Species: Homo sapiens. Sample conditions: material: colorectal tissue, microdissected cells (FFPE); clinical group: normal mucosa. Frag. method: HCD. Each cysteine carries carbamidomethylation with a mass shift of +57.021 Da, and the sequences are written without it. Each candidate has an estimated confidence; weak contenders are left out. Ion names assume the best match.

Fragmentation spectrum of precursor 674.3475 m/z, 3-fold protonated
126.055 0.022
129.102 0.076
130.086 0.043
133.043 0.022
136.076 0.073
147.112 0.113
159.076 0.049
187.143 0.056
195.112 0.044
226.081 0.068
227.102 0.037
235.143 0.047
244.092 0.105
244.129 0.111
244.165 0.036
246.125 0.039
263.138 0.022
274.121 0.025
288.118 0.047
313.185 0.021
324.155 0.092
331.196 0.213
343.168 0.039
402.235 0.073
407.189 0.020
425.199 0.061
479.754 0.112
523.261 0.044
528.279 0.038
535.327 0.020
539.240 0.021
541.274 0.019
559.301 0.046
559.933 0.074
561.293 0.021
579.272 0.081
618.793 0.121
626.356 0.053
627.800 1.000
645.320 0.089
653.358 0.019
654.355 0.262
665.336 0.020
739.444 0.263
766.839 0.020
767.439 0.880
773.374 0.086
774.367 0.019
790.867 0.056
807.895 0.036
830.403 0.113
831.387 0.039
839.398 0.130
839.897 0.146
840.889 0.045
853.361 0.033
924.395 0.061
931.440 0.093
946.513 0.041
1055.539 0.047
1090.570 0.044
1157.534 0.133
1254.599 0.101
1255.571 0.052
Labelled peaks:
- 147.112: y1
- 331.196: y3
- 402.235: y4
- 645.320: y7
- 773.374: y9
- 830.403: y10
- 931.440: y11
- 1157.534: y13
- 579.272: y13++
- 1254.599: y14
- 627.800: y14++
- 343.168: b3
- 541.274: b5
- 654.355: b6
- 767.439: b7
- 1090.570: b10
- 129.102: y1-H2O
- 130.086: y1-NH3
- 313.185: y3-H2O
- 407.189: y10-NH3++
- 618.793: y14-H2O++
- 523.261: b5-H2O
- 626.356: a6
- 739.444: a7
- 159.076: int(TG)
- 195.112: int(PP)
- 226.081: int(GGE-H2O)
- 227.102: int(PE)
- 244.092: int(GGE)
- 288.118: int(ETG)
- 324.155: int(PPE)
- 425.199: int(PPET)
Top hit: ARDPTLLPPETGGAGGEAPSK [99%]
Chemical formula: C86H141N25O31
Explained intensity: 74%
Bond coverage: 12 of 20
Taxon: Homo sapiens
Residues whose order the peaks leave open: A1-D3, P4-T5, P9-E10, G13-A14, G15-E17, P19-S20